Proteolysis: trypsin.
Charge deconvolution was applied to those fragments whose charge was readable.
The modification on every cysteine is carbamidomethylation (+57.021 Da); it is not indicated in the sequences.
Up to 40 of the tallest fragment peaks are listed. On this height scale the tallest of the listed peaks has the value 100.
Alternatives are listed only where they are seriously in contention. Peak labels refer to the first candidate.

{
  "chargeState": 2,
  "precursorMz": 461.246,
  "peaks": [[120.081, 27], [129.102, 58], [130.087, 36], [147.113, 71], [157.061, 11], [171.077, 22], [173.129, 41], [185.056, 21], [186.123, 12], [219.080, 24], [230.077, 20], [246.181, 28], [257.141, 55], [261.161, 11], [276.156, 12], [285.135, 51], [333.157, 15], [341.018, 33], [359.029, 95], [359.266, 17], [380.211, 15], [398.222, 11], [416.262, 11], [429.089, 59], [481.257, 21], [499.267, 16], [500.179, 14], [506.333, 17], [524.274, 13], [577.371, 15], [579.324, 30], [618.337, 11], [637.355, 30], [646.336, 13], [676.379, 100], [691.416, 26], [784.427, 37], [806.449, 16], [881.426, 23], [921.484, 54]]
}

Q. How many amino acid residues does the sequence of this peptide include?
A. Residue count: 7.

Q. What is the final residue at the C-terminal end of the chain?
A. The residue is lysine (K).

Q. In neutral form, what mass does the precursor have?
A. The m/z less the proton mass (1.00728), all multiplied by 2, is 920.477 Da.

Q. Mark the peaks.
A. 120.081: immonium F; 129.102: y1-H2O; 130.087: y1-NH3; 147.113: y1; 257.141: a2; 276.156: y2; 285.135: b2; 380.211: b3-H2O; 398.222: b3; 481.257: b4-H2O; 499.267: b4; 524.274: y4; 618.337: a5; 637.355: y5; 646.336: b5; 784.427: y6; 921.484: prec

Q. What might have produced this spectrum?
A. HFLTFEK
Match confidence: 0.99

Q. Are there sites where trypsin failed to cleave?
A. The peptide contains none.

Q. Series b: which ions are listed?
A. b2, b3, b4 and b5.

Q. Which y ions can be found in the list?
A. y1, y2, y4, y5 and y6.